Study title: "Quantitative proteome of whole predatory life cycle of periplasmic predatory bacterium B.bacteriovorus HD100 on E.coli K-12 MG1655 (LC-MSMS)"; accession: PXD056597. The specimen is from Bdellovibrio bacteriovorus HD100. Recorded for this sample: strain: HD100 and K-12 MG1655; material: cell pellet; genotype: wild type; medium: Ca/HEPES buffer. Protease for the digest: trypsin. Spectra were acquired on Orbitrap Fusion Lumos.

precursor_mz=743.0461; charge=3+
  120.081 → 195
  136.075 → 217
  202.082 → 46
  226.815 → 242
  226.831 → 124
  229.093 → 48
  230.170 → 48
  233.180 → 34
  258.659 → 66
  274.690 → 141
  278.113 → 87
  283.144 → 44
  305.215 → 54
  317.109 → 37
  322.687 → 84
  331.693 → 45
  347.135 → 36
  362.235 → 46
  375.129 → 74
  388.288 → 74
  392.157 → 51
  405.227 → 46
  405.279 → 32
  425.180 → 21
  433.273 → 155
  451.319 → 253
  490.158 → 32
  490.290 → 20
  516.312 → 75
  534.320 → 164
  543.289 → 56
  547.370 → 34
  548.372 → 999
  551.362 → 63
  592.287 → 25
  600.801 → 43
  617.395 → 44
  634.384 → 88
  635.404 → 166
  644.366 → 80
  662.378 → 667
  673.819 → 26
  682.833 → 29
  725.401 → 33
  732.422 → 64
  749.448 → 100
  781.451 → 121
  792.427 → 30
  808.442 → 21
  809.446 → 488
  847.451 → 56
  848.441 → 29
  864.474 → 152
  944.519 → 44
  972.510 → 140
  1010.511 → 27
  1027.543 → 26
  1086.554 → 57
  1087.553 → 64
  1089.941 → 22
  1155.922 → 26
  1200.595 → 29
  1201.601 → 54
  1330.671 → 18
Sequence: (tmtpro)-GATQFYNNYDNSPK(tmtpro)
Est. probability: 99%
Other candidates: nothing close
Chemical formula: C87[13C]14H149N21[15N]4O31
Mass error: -1.7 ppm
Share of listed intensity explained: 78%
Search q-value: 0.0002
Protein: Hypothetical metallo hydrolase (Bd2858, Q6MJC3)
Precursor neutral mass: 2226.116 Da
Stretches of unproven order: none
Identified fragments:
  120.081 → 195 <imm(F)>
  136.075 → 217 <imm(Y)>
  202.082 → 46 <internal-NS>
  226.815 → 242 <n/a>
  226.831 → 124 <n/a>
  229.093 → 48 <internal-NN>
  230.170 → 48 <n/a>
  233.180 → 34 <n/a>
  258.659 → 66 <n/a>
  274.690 → 141 <y2++>
  278.113 → 87 <internal-YN>
  283.144 → 44 <n/a>
  305.215 → 54 <cleaved tag>
  317.109 → 37 <internal-DNS>
  322.687 → 84 <n/a>
  331.693 → 45 <n/a>
  347.135 → 36 <n/a>
  362.235 → 46 <b1>
  375.129 → 74 <n/a>
  388.288 → 74 <n/a>
  392.157 → 51 <internal-YNN>
  405.227 → 46 <n/a>
  405.279 → 32 <a2>
  425.180 → 21 <internal-FYN>
  433.273 → 155 <b2>
  451.319 → 253 <y1>
  490.158 → 32 <n/a>
  490.290 → 20 <n/a>
  516.312 → 75 <b3-H2O>
  534.320 → 164 <b3>
  543.289 → 56 <n/a>
  547.370 → 34 <n/a>
  548.372 → 999 <y2>
  551.362 → 63 <n/a>
  592.287 → 25 <n/a>
  600.801 → 43 <n/a>
  617.395 → 44 <y3-H2O>
  634.384 → 88 <a4>
  635.404 → 166 <y3>
  644.366 → 80 <b4-H2O>
  662.378 → 667 <b4>
  673.819 → 26 <n/a>
  682.833 → 29 <n/a>
  725.401 → 33 <n/a>
  732.422 → 64 <y4-NH3>
  749.448 → 100 <y4>
  781.451 → 121 <a5>
  792.427 → 30 <b5-NH3>
  808.442 → 21 <n/a>
  809.446 → 488 <b5>
  847.451 → 56 <y5-NH3>
  848.441 → 29 <n/a>
  864.474 → 152 <y5>
  944.519 → 44 <a6>
  972.510 → 140 <b6>
  1010.511 → 27 <y6-NH3>
  1027.543 → 26 <y6>
  1086.554 → 57 <b7>
  1087.553 → 64 <b7 M+1>
  1089.941 → 22 <n/a>
  1155.922 → 26 <n/a>
  1200.595 → 29 <b8>
  1201.601 → 54 <n/a>
  1330.671 → 18 <n/a>